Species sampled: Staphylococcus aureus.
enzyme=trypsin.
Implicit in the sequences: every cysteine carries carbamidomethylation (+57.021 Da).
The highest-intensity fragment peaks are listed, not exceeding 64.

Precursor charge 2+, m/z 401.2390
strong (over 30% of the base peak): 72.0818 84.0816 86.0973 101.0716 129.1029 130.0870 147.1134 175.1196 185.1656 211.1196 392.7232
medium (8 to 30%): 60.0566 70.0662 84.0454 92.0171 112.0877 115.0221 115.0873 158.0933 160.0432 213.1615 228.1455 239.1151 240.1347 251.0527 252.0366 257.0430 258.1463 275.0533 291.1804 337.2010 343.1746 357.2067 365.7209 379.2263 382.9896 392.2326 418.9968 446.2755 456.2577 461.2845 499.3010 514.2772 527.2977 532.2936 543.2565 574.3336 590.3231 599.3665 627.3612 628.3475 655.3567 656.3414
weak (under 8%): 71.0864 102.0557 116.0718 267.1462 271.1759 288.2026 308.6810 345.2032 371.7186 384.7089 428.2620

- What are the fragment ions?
  y1 175.1196, y2 288.2026, y4 446.2755, y5 574.3336, y6(2+) 365.7209, b2 228.1455, b5 514.2772, b6 627.3612, y1-NH3 158.0933, y2-NH3 271.1759, y4-H2O 428.2620, y6-NH3(2+) 357.2067, b2-NH3 211.1196, a6 599.3665, precursor-H2O(2+) 392.2326, precursor-NH3(2+) 392.7232, Q-NH3 immonium 84.0454, L/I immonium 86.0973, Q immonium 101.0716, R-NH3 immonium 112.0877

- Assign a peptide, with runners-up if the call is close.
  ARQGTIR (confidence 0.99)

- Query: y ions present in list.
  y1, y2, y4, y5 and y6.

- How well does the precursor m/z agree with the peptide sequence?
  Taking 401.2381 as the calculated m/z, the error equals +2.2 ppm.